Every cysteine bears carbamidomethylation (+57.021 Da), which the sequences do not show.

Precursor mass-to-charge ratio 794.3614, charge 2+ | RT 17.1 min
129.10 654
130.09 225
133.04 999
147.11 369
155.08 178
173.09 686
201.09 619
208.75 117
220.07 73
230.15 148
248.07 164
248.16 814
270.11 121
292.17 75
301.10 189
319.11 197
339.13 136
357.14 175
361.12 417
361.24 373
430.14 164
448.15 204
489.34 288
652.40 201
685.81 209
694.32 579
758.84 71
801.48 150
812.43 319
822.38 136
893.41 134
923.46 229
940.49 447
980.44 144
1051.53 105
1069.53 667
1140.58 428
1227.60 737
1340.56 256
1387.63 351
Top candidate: AECSAEQCYKITK [0.99]
Monoisotopic mass: 1586.7069 Da
Mass error: +0.9 ppm
Share of listed intensity explained: 90%
Species: Homo sapiens
Precursor neutral mass: 1586.708 Da
Ions assigned: Imm-C(cam) = 133.04, y2 = 248.16, y10 = 1227.60, a2 = 173.09, y8 = 1069.53, y1-H2O = 129.10, b2 = 201.09, y11++ = 694.32, y7 = 940.49, y9 = 1140.58, b3 = 361.12, y3 = 361.24, y1 = 147.11, y11 = 1387.63, y6 = 812.43, y4 = 489.34, b11 = 1340.56, y7-NH3 = 923.46, y1-NH3 = 130.09, y11-NH3++ = 685.81, b4 = 448.15, y5 = 652.40, int(CSA) = 319.11, int(CSA-H2O) = 301.10, int(CS) = 248.07, b4-H2O = 430.14, y2-H2O = 230.15, y8-H2O = 1051.53, int(YK) = 292.17, int(CS-CO) = 220.07, y12++ = 758.84

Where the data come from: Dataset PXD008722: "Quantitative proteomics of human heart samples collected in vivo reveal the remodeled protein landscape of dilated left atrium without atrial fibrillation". The sample was sourced from Homo sapiens. Conditions of this sample: material: right atrium biopsy; clinical group: mitral valve regurgitation; fraction: 5. Enzyme: trypsin. Fragmentation: HCD; instrument: Q Exactive.